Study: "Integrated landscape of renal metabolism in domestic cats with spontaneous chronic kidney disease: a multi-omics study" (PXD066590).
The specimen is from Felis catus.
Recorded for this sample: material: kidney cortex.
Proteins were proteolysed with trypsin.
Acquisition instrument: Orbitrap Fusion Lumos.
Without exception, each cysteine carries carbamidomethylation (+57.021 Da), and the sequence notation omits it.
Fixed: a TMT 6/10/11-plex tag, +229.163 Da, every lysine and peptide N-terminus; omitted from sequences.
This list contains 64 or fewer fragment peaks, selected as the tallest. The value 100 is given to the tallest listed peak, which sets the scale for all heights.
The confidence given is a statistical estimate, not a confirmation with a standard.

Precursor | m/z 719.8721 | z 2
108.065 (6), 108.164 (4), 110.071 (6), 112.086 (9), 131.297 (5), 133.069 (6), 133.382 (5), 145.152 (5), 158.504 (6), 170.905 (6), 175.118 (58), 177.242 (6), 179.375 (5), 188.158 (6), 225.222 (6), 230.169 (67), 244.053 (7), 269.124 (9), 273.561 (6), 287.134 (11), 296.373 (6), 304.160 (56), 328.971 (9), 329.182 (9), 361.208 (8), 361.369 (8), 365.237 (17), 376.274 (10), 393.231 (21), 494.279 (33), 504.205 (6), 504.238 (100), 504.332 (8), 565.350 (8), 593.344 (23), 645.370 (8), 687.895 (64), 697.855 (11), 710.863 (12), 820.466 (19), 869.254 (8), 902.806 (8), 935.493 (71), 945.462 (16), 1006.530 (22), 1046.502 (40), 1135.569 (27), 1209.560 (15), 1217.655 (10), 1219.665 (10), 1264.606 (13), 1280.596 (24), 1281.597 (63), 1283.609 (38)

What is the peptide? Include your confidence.
YTVQVDAEER
How sure: 0.99
Could also be: nothing close

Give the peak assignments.
504.238 y4; 935.493 b6; 230.169 whole tag; 175.118 y1; 304.160 y2; 1046.502 y9; 494.279 b2; 1135.569 b8; 593.344 b3; 1006.530 b7; 393.231 b1; 820.466 b5; 365.237 a1; 945.462 y8; 1264.606 b9; 710.863 precursor-H2O^2+; 287.134 y2-NH3; 112.086 imm R-NH3; 565.350 a3

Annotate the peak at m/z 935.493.
At m/z 935.493: b6, corresponding to the first 6 residues (YTVQVD), charge 1+.

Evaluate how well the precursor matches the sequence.
m/z (calc) = 719.8724; error = -0.4 ppm.

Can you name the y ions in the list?
y1, y2, y4, y8 and y9.